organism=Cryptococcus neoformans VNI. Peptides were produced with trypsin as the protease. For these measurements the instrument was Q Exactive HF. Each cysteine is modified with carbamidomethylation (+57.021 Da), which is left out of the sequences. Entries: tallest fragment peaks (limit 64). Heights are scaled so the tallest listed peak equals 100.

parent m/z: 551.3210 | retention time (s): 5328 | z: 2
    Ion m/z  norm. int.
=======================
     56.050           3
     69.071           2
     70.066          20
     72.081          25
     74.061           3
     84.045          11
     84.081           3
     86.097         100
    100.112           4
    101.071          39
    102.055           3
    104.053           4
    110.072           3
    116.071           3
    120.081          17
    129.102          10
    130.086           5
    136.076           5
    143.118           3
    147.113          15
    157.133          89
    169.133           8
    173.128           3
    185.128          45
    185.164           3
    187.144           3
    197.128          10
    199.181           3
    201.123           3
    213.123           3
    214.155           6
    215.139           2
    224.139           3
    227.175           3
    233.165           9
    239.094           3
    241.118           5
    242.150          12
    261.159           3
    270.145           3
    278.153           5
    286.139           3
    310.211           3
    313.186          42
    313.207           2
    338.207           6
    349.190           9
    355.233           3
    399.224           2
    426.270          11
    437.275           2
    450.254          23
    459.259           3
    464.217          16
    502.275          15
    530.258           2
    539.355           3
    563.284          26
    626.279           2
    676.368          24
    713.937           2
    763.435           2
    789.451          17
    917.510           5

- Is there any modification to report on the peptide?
  Modifications to report: none.

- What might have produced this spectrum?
  AIQLIVDAMK - 0.99

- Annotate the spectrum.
  86.097 -> imm. L/I | 157.133 -> a2 | 185.128 -> b2 | 313.186 -> b3 | 101.071 -> imm. Q | 563.284 -> y5 | 72.081 -> imm. V | 676.368 -> y6 | 450.254 -> y8-H2O^2+ | 789.451 -> y7 | 464.217 -> y4 | 147.113 -> y1 | 242.150 -> int IQ | 426.270 -> b4 | 84.045 -> imm. Q-NH3 | 129.102 -> y1-H2O | 349.190 -> y3 | 214.155 -> int IQ-CO | 917.510 -> y8 | 278.153 -> y2 | 130.086 -> y1-NH3 | 104.053 -> imm. M | 539.355 -> b5 | 84.081 -> imm. K-NH3 | 355.233 -> int IQL | 459.259 -> y8^2+ | 199.181 -> int LI-CO | 227.175 -> int LI | 286.139 -> int VDA | 399.224 -> int IVDA

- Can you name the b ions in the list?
  b2, b3, b4 and b5.

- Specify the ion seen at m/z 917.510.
  m/z: 917.510 | Ion: y8 | Description: the last 8 residues (QLIVDAMK), charge 1+